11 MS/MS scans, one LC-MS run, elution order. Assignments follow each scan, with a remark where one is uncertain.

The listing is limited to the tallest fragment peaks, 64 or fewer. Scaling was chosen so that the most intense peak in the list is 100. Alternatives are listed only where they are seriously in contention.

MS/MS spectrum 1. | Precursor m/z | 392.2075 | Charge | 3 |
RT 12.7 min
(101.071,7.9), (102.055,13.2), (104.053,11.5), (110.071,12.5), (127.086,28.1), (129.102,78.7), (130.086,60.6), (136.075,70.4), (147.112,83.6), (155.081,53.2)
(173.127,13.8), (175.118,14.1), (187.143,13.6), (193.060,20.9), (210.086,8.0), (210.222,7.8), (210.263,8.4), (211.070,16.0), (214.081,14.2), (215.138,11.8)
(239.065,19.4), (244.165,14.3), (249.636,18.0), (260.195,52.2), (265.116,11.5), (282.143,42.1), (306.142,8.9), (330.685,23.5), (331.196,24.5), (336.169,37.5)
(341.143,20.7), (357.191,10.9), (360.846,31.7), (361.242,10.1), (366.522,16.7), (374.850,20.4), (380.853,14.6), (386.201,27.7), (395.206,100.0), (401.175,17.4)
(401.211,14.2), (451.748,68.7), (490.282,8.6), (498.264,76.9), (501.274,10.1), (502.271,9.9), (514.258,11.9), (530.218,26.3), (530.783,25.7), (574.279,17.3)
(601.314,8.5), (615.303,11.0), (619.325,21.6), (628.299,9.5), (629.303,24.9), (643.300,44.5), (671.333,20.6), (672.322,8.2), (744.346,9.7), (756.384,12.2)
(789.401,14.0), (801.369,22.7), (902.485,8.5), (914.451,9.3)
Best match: no confident match

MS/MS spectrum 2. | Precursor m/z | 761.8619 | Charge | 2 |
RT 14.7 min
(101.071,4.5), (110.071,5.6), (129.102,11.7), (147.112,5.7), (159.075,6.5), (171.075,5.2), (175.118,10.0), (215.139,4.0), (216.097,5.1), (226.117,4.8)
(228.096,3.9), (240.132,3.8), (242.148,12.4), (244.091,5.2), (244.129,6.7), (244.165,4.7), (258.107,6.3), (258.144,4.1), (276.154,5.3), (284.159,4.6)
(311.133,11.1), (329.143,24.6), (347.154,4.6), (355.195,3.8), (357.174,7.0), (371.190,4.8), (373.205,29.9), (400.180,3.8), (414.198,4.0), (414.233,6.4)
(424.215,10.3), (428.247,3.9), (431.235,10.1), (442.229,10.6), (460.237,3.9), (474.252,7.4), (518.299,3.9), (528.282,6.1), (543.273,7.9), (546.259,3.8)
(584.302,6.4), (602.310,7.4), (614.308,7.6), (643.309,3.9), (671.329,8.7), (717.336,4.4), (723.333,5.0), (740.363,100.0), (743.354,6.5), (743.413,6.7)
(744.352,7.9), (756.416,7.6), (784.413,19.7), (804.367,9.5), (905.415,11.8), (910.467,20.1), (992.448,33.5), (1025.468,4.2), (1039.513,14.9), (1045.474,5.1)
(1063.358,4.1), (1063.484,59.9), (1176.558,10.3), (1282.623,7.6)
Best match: ASSTIASTSN(+0.98)QTPEK, very strong
Modified residues: deamidation on N10 | Molecular formula: C61H103N17O28 | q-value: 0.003
Ion assignments: {"Q immonium": 101.07, "y1-H2O": 129.10, "y1": 147.11, "b2": 159.08, "b3-H2O": 228.10, "y2-H2O": 258.14, "y2": 276.15, "b4-H2O": 329.14, "b4": 347.15, "y3-H2O": 355.20, "y3": 373.21, "b5-H2O": 442.23, "b5": 460.24, "y4": 474.25, "y5-H2O": 584.30, "y5": 602.31, "y6": 717.34, "y7": 804.37, "y8": 905.42, "y9": 992.45, "y10-H2O": 1045.47, "y10": 1063.48, "y11": 1176.56}

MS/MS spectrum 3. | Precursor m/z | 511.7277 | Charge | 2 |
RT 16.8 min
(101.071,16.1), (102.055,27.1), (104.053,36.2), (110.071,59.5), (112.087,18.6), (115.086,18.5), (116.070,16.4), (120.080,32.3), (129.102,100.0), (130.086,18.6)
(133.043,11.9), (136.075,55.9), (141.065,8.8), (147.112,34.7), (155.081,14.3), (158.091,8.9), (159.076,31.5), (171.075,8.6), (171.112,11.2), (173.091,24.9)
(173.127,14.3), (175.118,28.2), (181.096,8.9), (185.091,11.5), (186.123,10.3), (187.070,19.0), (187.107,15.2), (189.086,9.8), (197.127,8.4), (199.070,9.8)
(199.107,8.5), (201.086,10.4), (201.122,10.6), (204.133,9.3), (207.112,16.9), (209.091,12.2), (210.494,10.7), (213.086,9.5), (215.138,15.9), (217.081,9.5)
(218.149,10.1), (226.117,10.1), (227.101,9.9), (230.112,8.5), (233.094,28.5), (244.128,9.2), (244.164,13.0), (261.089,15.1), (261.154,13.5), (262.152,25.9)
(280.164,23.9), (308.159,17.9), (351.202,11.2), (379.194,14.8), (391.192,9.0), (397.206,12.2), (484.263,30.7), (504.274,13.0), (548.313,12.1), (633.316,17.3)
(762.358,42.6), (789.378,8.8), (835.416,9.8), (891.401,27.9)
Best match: MEEELESR, very strong
Modified residues: none | Molecular formula: C40H67N11O18S | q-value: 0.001
Ion assignments: {"E immonium": 102.06, "M immonium": 104.05, "R-NH3 immonium": 112.09, "y1-NH3": 158.09, "y1": 175.12, "a2": 233.09, "y4-NH3++": 244.13, "b2": 261.09, "y2": 262.15, "y5-H2O++": 308.16, "y3": 391.19, "y4": 504.27, "y5": 633.32, "y6": 762.36, "y7": 891.40}

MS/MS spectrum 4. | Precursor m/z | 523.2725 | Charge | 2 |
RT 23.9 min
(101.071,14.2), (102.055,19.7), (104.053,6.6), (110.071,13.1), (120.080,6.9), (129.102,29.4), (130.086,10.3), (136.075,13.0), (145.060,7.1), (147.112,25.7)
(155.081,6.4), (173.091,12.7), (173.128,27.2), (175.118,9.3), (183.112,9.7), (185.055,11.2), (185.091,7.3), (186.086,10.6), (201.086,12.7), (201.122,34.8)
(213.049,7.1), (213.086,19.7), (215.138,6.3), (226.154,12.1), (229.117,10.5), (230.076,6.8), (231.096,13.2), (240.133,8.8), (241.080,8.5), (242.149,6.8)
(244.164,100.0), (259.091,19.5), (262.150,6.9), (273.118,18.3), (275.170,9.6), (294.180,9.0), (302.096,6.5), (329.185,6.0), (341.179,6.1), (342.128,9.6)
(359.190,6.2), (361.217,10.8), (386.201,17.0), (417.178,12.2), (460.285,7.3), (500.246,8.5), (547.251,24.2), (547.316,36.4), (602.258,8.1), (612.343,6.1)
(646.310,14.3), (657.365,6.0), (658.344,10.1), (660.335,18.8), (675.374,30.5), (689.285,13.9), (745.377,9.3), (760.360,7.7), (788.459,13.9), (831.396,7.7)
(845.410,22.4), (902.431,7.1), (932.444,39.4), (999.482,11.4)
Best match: ISGQLGMDPK, very strong
Modified residues: none | Molecular formula: C44H76N12O15S | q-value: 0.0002
Ion assignments: {"Q immonium": 101.07, "M immonium": 104.05, "y1-H2O": 129.10, "y1-NH3": 130.09, "y1": 147.11, "a2": 173.13, "b2-H2O": 183.11, "b2": 201.12, "y2-H2O": 226.15, "b3-H2O": 240.13, "y2": 244.16, "internal SGQ": 273.12, "y3-H2O": 341.18, "y3": 359.19, "b4": 386.20, "internal LGMD": 417.18, "y5": 547.25, "y6": 660.34, "y8": 845.41, "y9": 932.44}

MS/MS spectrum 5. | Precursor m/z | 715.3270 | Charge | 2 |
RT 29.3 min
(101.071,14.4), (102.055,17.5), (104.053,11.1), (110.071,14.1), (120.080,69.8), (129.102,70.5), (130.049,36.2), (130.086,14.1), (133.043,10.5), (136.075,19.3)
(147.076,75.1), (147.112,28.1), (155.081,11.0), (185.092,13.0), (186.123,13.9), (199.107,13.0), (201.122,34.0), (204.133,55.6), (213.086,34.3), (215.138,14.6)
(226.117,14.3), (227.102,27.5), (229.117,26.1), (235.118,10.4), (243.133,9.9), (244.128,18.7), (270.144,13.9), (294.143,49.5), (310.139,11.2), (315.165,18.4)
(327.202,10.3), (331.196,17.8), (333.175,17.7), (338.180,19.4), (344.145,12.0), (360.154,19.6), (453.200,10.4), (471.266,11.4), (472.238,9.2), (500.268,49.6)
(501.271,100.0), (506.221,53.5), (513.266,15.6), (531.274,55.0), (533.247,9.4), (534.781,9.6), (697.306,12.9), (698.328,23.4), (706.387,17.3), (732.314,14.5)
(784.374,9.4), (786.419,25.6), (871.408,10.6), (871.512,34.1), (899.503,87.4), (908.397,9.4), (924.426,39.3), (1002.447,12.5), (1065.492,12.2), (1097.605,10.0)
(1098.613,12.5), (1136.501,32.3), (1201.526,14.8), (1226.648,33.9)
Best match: VEDKPEPEPDFQ, very strong
Modified residues: none | Molecular formula: C63H92N14O24 | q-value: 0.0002
Ion assignments: {"Q immonium": 101.07, "E immonium": 102.06, "F immonium": 120.08, "y1-NH3": 130.05, "y1": 147.08, "a2": 201.12, "b2": 229.12, "y2": 294.14, "b3": 344.15, "internal PDF": 360.15, "b4": 472.24, "y4": 506.22, "b6": 698.33, "y6": 732.31, "b8": 924.43, "b10": 1136.50, "y10": 1201.53}

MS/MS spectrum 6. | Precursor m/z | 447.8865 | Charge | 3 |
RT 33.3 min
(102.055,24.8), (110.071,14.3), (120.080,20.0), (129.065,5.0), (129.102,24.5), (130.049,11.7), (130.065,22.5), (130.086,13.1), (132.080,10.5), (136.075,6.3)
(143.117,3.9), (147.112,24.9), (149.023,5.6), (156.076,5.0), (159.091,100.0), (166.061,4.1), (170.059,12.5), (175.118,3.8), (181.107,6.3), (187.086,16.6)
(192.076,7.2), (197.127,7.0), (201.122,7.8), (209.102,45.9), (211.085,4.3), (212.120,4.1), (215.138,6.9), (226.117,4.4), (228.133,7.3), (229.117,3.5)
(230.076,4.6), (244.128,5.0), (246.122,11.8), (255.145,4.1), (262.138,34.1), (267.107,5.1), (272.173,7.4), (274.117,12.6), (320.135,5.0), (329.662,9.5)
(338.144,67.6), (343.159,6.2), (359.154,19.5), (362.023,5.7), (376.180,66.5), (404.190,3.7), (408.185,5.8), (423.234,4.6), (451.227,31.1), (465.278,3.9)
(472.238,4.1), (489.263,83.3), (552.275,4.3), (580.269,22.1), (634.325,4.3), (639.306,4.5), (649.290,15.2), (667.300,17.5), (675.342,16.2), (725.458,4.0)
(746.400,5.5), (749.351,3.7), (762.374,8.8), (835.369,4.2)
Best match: AHELESWINDK, very strong
Modified residues: none | Molecular formula: C59H88N16O20 | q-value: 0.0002
Ion assignments: {"E immonium": 102.06, "H immonium": 110.07, "y1-H2O": 129.10, "y1-NH3": 130.09, "y1": 147.11, "W immonium": 159.09, "a2": 181.11, "b2": 209.10, "b4++": 226.12, "internal IN": 228.13, "internal ND": 230.08, "y2-H2O": 244.13, "internal SW-CO": 246.12, "y2": 262.14, "internal HE": 267.11, "internal SW": 274.12, "b3-H2O": 320.14, "y5-NH3++": 329.66, "b3": 338.14, "internal IND": 343.16, "y3-NH3": 359.15, "y3": 376.18, "a4": 423.23, "b4": 451.23, "y4-NH3": 472.24, "y4": 489.26, "a5": 552.28, "b5": 580.27, "a6": 639.31, "b6-H2O": 649.29, "b6": 667.30, "y5": 675.34, "y6": 762.37, "b7-H2O": 835.37}

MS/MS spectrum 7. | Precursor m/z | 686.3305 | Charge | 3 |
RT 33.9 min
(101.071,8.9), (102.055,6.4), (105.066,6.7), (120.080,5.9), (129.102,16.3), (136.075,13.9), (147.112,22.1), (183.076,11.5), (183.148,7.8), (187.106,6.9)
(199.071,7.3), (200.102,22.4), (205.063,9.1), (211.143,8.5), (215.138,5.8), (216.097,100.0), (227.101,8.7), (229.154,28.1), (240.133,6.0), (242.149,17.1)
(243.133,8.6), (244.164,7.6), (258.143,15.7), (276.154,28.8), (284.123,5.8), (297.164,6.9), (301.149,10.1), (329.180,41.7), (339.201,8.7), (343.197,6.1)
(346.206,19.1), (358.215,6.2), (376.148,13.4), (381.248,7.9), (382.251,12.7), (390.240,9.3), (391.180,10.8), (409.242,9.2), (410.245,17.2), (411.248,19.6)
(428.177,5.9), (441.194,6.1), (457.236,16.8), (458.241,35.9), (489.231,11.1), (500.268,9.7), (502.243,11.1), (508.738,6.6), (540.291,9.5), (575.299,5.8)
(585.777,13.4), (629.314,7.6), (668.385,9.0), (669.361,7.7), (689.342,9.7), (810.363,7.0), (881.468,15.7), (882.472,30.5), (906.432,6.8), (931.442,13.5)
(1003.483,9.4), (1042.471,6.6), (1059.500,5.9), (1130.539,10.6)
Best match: AQTPEVDSVAQNQNALDEK, very strong
Modified residues: none | Molecular formula: C84H137N25O35 | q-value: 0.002
Ion assignments: {"Q immonium": 101.07, "E immonium": 102.06, "y1-H2O": 129.10, "y1": 147.11, "b2-NH3": 183.08, "b2": 200.10, "y2-H2O": 258.14, "y2": 276.15, "b3-NH3": 284.12, "b3": 301.15, "y3": 391.18, "internal PEVD": 441.19, "y5": 575.30, "y6": 689.34, "b8-H2O": 810.36, "y8": 931.44, "y9-NH3": 1042.47, "y9": 1059.50, "y10": 1130.54}

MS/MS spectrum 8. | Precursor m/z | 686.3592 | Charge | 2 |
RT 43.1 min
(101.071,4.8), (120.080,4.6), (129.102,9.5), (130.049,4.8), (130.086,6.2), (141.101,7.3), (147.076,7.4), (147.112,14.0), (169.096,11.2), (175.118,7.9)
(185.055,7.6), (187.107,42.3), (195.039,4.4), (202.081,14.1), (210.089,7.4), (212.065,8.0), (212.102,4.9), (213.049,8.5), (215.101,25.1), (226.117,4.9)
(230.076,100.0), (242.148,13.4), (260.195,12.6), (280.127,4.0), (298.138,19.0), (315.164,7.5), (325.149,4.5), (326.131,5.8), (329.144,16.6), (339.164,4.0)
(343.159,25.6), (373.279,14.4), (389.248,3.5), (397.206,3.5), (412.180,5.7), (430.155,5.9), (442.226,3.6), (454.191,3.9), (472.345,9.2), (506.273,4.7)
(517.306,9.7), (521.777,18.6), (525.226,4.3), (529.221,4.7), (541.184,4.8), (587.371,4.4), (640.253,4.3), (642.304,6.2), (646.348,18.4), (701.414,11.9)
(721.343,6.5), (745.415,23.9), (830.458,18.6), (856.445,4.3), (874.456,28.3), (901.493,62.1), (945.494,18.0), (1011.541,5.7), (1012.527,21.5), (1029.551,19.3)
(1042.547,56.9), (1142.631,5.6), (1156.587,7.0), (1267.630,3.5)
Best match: DVNPAEVEQTIR selected as M+1, strong
Modified residues: none | Molecular formula: C57H95N17O22 | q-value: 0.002
Ion assignments: {"Q immonium": 101.07, "y1": 175.12, "a2": 187.11, "b2": 215.10, "internal PAE-H2O": 280.13, "internal PAE": 298.14, "b3": 329.14, "y3": 389.25, "internal PAEV": 397.21, "internal NPAE": 412.18, "y4": 517.31, "y9++": 521.78, "y5": 646.35, "y6": 745.42, "y7-H2O": 856.45, "y7": 874.46, "y8": 945.49, "y9": 1042.55, "y10": 1156.59}

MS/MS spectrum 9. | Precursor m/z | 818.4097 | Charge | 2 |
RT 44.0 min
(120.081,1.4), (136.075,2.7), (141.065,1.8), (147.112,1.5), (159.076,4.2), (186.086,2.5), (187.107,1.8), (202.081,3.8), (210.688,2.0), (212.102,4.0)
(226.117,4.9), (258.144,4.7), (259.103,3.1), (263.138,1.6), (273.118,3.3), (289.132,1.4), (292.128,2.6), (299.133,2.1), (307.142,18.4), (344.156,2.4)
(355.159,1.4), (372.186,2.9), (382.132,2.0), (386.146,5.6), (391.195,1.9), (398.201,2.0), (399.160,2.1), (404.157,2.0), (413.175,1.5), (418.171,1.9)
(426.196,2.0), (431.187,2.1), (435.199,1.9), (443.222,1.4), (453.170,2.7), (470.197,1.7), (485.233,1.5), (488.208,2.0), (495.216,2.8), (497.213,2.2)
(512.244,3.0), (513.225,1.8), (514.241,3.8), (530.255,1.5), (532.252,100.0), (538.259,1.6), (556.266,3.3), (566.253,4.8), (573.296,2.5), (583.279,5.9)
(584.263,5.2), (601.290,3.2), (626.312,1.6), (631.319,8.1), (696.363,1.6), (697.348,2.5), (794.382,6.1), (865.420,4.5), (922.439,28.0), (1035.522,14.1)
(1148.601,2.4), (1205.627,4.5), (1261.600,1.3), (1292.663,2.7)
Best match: ASANSGLIGAYVPQC(+57.02)K, very strong
Modified residues: carbamidomethylation on C15 | Molecular formula: C70H114N20O23S | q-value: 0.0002
Ion assignments: {"Y immonium": 136.08, "b2-H2O": 141.07, "y1": 147.11, "b2": 159.08, "internal AN": 186.09, "internal NS": 202.08, "b3-H2O": 212.10, "internal PQ": 226.12, "internal SGL": 258.14, "internal NSG": 259.10, "internal YV": 263.14, "internal SAN": 273.12, "y2-H2O": 289.13, "internal GAY": 292.13, "y2": 307.14, "b4": 344.16, "internal NSGL": 372.19, "internal PQC(+57.02)": 386.15, "internal GAYV": 391.20, "b5-H2O": 413.18, "y3-NH3": 418.17, "b5": 431.19, "y3": 435.20, "b6-H2O": 470.20, "b6": 488.21, "y4-H2O": 514.24, "y4": 532.25, "a7": 573.30, "b7-H2O": 583.28, "b7-NH3": 584.26, "b7": 601.29, "y5": 631.32, "b8-H2O": 696.36, "b8-NH3": 697.35, "y6": 794.38, "y7": 865.42, "y8": 922.44, "y9": 1035.52, "y10": 1148.60, "y11": 1205.63, "y12": 1292.66}

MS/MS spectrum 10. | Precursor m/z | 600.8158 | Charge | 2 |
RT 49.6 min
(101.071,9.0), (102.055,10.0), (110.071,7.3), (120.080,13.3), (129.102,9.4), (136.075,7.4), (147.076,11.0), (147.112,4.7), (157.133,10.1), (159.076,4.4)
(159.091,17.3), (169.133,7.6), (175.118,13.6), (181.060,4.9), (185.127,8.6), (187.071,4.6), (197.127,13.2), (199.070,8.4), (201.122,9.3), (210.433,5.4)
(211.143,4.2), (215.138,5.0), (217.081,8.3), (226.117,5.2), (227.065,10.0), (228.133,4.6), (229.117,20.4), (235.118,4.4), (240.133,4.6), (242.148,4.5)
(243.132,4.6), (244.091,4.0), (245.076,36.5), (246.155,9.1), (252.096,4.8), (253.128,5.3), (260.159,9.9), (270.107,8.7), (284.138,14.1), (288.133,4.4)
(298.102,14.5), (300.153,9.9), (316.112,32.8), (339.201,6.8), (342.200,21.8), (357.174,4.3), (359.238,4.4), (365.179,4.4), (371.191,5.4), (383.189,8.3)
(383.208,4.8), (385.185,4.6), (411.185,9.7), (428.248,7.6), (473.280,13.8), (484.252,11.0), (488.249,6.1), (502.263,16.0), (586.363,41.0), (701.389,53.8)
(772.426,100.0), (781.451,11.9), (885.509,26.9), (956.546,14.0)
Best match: EDALADLNIAR, very strong
Modified residues: none | Molecular formula: C50H85N15O19 | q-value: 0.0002
Ion assignments: {"a1": 102.06, "internal AL-CO": 157.13, "internal DA-CO": 159.08, "y1": 175.12, "internal AL": 185.13, "internal DA": 187.07, "internal DL-CO": 201.12, "a2": 217.08, "b2-H2O": 227.07, "internal LN": 228.13, "internal DL": 229.12, "b2": 245.08, "y2": 246.16, "b3-H2O": 298.10, "internal DAL": 300.15, "b3": 316.11, "y3": 359.24, "internal DALA": 371.19, "b4-H2O": 411.19, "y4": 473.28, "y5": 586.36, "y6": 701.39, "y7": 772.43, "y8": 885.51, "y9": 956.55}

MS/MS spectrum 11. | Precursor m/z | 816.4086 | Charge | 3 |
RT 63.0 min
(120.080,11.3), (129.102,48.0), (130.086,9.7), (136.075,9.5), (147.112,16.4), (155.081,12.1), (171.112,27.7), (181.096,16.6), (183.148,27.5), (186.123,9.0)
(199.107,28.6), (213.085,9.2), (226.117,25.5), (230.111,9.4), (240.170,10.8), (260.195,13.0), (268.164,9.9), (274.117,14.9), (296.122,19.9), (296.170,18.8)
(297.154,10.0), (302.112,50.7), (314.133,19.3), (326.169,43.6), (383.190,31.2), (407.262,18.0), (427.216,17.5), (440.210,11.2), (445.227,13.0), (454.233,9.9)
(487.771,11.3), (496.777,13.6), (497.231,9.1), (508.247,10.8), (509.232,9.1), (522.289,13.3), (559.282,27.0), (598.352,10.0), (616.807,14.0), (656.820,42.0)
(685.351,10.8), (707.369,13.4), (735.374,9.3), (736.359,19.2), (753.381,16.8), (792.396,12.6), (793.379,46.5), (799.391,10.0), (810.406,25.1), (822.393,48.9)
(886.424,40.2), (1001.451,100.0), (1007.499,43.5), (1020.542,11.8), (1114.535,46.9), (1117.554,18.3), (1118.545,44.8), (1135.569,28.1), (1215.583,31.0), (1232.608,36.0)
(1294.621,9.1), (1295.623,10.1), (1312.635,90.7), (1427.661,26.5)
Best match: QGKPN(+0.98)GGLGPIDPTIDSNYDFLK, very strong
Modified residues: deamidation on N5 | Molecular formula: C109H167N27O37
Ion assignments: {"F immonium": 120.08, "y1-H2O": 129.10, "y1-NH3": 130.09, "Y immonium": 136.08, "y1": 147.11, "internal GP": 155.08, "internal GL": 171.11, "internal PT-H2O": 181.10, "internal GK": 186.12, "internal PT": 199.11, "internal PN(+0.98)": 213.09, "y2": 260.20, "internal LGP": 268.16, "internal DPT-H2O": 296.12, "b3-H2O": 296.17, "b3-NH3": 297.15, "internal DPT": 314.13, "internal PID": 326.17, "internal GPID": 383.19, "y3": 407.26, "internal IDPT": 427.22, "internal PN(+0.98)GGL": 440.21, "b10-H2O++": 445.23, "b10++": 454.23, "internal PN(+0.98)GGLG": 497.23, "b5-H2O": 508.25, "b5-NH3": 509.23, "y4": 522.29, "b12-H2O++": 559.28, "y11++": 656.82, "y5": 685.35, "b8-H2O": 735.37, "b8-NH3": 736.36, "b8": 753.38, "b9-H2O": 792.40, "b9-NH3": 793.38, "y6": 799.39, "b9": 810.41, "y7": 886.42, "y8": 1001.45, "b11": 1020.54, "y9": 1114.54, "b12-H2O": 1117.55, "b12-NH3": 1118.55, "b12": 1135.57, "y10": 1215.58, "b13": 1232.61, "y11-H2O": 1294.62, "y11-H2O M+1": 1295.62, "y11": 1312.64, "y12": 1427.66}

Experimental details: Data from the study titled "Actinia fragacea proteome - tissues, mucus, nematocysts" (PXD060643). The sample was sourced from Actinia fragacea. The sample: extract: SDT buffer protein extract, trypsin digest. Digestion enzyme: trypsin. The instrument in this experiment was Q Exactive HF.